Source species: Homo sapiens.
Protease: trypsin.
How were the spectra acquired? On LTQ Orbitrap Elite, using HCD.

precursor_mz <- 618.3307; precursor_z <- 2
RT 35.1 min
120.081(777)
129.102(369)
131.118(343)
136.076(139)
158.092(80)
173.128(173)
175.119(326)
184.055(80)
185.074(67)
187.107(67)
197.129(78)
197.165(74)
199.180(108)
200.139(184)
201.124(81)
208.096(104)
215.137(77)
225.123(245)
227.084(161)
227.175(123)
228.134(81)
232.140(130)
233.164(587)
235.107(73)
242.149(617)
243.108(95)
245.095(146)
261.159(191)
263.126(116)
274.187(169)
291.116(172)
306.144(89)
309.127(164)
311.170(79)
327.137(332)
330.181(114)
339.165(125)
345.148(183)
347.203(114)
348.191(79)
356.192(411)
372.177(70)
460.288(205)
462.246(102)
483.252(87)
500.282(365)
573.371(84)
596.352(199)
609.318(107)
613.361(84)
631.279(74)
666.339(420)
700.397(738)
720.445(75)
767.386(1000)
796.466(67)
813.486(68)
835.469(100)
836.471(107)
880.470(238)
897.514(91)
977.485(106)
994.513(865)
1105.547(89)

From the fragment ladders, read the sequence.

Charge 2+ and m/z 618.3307 put the neutral mass of the precursor at 1234.647 Da.

y series | from C-terminus | start H2O + H+ (19.018):
y1 175.119: +156.101 = R
y2 232.140: +57.021 = G
y4 462.246: +230.106 = tentatively E + T, or M + V, order unknown
y5 609.318: +147.072 = F
y6 666.339: +57.021 = G
y7 767.386: +101.047 = T
y8 880.470: +113.084 = L/I
y9 994.513: +114.043 = N
The last y ion falls 241.14 short of MH+, which corresponds to tentatively L/I + Q, order unknown

Here is the b series, read from the N-terminus and starting from a proton (1.007):
b2 242.149: +241.142 = tentatively L/I + Q, order unknown
b3 356.192: +114.043 = N

Together the steps give [241.142]NLTGF[230.106]GR, with each open stretch written as its mass. Leu and Ile weigh the same, so both are written L.

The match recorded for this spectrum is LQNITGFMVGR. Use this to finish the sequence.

241.142 Da is LQ, whose residues add up to 241.143.
230.106 Da is MV, whose residues add up to 230.109.
Its calculated mass is 1234.649 Da, and the precursor gives 1234.647.

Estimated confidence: 99%
Marked peaks:
175.119 → y1
232.140 → y2
462.246 → y4
609.318 → y5
666.339 → y6
767.386 → y7
880.470 → y8
994.513 → y9
242.149 → b2
356.192 → b3
158.092 → y1-NH3
977.485 → y9-NH3
1105.547 → y10-NH3
225.123 → b2-NH3
339.165 → b3-NH3
197.129 → internal-IT-H2O
200.139 → internal-NI-CO
215.137 → internal-IT
228.134 → internal-NI
243.108 → internal-QN
306.144 → internal-TGF
120.081 → immonium F